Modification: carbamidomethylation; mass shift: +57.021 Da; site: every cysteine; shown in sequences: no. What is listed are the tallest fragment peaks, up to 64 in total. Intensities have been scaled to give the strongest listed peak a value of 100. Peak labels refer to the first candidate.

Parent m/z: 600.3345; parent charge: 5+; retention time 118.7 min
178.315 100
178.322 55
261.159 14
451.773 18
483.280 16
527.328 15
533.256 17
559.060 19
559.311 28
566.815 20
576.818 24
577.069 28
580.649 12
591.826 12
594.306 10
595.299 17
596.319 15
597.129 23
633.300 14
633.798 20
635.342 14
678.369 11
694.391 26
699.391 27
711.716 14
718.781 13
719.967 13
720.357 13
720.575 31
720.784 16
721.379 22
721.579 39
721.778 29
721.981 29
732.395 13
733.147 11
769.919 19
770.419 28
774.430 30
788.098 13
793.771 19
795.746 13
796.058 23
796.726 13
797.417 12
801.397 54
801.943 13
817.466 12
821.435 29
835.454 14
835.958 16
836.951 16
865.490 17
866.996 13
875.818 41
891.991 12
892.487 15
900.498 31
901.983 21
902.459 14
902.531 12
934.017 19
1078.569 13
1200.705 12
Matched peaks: {"774.430": "c20³⁺", "821.435": "z22³⁺", "699.391": "c11²⁺", "694.391": "y6", "566.815": "c9²⁺", "934.017": "z17²⁺", "865.490": "z16²⁺", "635.342": "c10²⁺", "711.716": "z19³⁺", "580.649": "c14³⁺", "678.369": "z6"}
Candidate sequences:
1) RLLHTIDEHHKDINLLVNAAGVFFPK 90%
Calculated mass: 2996.6348 Da | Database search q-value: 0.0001 | Observed mass: 2996.636 Da

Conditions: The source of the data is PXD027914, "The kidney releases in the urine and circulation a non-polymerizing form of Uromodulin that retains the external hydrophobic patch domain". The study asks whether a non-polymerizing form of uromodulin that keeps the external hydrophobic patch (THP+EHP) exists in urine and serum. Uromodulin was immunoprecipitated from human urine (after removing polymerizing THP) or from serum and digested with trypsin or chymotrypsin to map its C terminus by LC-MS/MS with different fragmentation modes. Sample details: organism: Homo sapiens; method: Orbitrap Fusion Lumos, trypsin digest, EThcD. Enzyme used for proteolysis: trypsin. Fragmentation = EThcD.